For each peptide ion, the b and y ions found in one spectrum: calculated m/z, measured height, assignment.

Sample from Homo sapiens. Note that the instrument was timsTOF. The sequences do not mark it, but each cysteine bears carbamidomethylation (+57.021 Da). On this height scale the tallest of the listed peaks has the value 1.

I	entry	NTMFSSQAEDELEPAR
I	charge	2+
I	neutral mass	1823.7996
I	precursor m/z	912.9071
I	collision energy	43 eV
343.209 | 0.52 [y3+]
347.138 | 0.71 [b3+]
472.251 | 0.72 [y4+]
494.207 | 0.78 [b4+]
581.239 | 0.81 [b5+]
714.378 | 1.00 [y6+]
867.367 | 0.52 [b8+]
958.448 | 0.93 [y8+]
1029.485 | 0.28 [y9+]
1331.607 | 0.28 [y12+]
//

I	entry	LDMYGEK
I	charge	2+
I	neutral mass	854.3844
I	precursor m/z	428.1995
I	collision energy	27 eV
229.118 | 0.24 [b2+]
276.155 | 0.52 [y2+]
333.177 | 1.00 [y3+]
360.159 | 0.32 [b3+]
496.240 | 0.66 [y4+]
627.281 | 0.24 [y5+]
742.308 | 0.32 [y6+]
//

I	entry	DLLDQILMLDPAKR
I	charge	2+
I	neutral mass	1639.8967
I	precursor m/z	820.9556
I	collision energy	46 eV
229.118 | 0.32 [b2+]
342.202 | 0.38 [b3+]
457.229 | 0.31 [b4+]
471.304 | 1.00 [y4+]
585.288 | 0.48 [b5+]
586.331 | 0.07 [y5+]
698.372 | 0.26 [b6+]
699.415 | 0.48 [y6+]
830.455 | 0.58 [y7+]
943.539 | 0.29 [y8+]
1056.623 | 0.16 [y9+]
1184.682 | 0.50 [y10+]
1299.709 | 0.26 [y11+]
//

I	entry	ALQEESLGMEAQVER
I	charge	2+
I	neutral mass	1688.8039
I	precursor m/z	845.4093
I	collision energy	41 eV
304.162 | 0.45 [y2+]
313.187 | 0.53 [b3+]
403.230 | 0.41 [y3+]
442.230 | 0.33 [b4+]
531.289 | 0.95 [y4+]
571.272 | 0.79 [b5+]
602.326 | 0.59 [y5+]
658.304 | 0.52 [b6+]
731.368 | 0.31 [y6+]
771.388 | 0.58 [b7+]
828.410 | 0.56 [b8+]
862.409 | 0.52 [y7+]
919.430 | 1.00 [y8+]
1032.514 | 0.34 [y9+]
1119.546 | 0.18 [y10+]
1377.631 | 0.45 [y12+]
//

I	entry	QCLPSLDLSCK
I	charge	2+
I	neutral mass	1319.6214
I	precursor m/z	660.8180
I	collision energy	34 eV
289.096 | 0.20 [b2+]
307.143 | 0.27 [y2+]
394.175 | 0.55 [y3+]
402.181 | 0.13 [b3+]
507.260 | 0.27 [y4+]
622.286 | 0.17 [y5+]
735.371 | 0.13 [y6+]
814.376 | 0.17 [b7+]
822.403 | 0.30 [y7+]
919.455 | 1.00 [y8+]
1032.539 | 0.30 [y9+]
//

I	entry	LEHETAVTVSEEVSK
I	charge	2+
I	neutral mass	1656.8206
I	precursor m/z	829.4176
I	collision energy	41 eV
380.193 | 0.19 [b3+]
509.235 | 0.64 [b4+]
610.283 | 0.57 [b5+]
678.330 | 0.55 [y6+]
681.320 | 0.36 [b6+]
777.399 | 1.00 [y7+]
780.389 | 0.08 [b7+]
878.447 | 0.25 [y8+]
977.515 | 0.57 [y9+]
//

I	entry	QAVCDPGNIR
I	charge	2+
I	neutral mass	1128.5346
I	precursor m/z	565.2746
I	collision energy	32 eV
299.171 | 0.27 [b3+]
556.320 | 0.55 [y5+]
671.347 | 1.00 [y6+]
831.378 | 0.45 [y7+]
930.446 | 0.32 [y8+]
1001.483 | 0.48 [y9+]
//

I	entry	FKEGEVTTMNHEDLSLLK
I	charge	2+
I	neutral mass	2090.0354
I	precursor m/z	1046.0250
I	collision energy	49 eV
460.313 | 0.85 [y4+]
591.277 | 1.00 [b5+]
690.346 | 0.88 [b6+]
817.467 | 0.58 [y7+]
954.525 | 0.98 [y8+]
//

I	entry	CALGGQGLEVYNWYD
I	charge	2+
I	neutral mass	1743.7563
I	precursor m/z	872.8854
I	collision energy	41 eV
297.108 | 0.68 [y2+]
345.159 | 0.35 [b3+]
459.202 | 0.40 [b5+]
483.187 | 0.44 [y3+]
587.261 | 0.27 [b6+]
597.230 | 0.37 [y4+]
644.282 | 0.34 [b7+]
757.366 | 0.39 [b8+]
760.294 | 0.24 [y5+]
859.362 | 0.29 [y6+]
886.409 | 1.00 [b9+]
985.477 | 0.32 [b10+]
1262.583 | 0.41 [b12+]
//

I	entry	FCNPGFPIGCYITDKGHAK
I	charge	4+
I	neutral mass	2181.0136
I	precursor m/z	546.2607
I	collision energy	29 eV
422.149 | 0.75 [b3+]
540.325 | 0.46 [y5+]
576.224 | 0.38 [b5+]
596.793 | 0.46 [y10++]
625.303 | 0.64 [y11++]
655.352 | 0.14 [y6+]
681.845 | 1.00 [y12++]
723.292 | 0.35 [b6+]
730.372 | 0.80 [y13++]
756.400 | 0.39 [y7+]
869.484 | 0.49 [y8+]
1032.547 | 0.32 [y9+]
1249.599 | 0.20 [y11+]
//

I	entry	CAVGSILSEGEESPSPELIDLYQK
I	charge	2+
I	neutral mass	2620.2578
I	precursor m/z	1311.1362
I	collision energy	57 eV
331.143 | 0.77 [b3+]
388.165 | 0.60 [b4+]
438.235 | 1.00 [y3+]
475.197 | 0.74 [b5+]
551.319 | 0.30 [y4+]
666.346 | 0.30 [y5+]
701.365 | 0.87 [b7+]
788.397 | 0.48 [b8+]
892.514 | 0.27 [y7+]
1118.609 | 0.56 [y9+]
1232.546 | 0.48 [b12+]
1302.694 | 0.37 [y11+]
1319.578 | 0.85 [b13+]
1389.726 | 0.37 [y12+]
//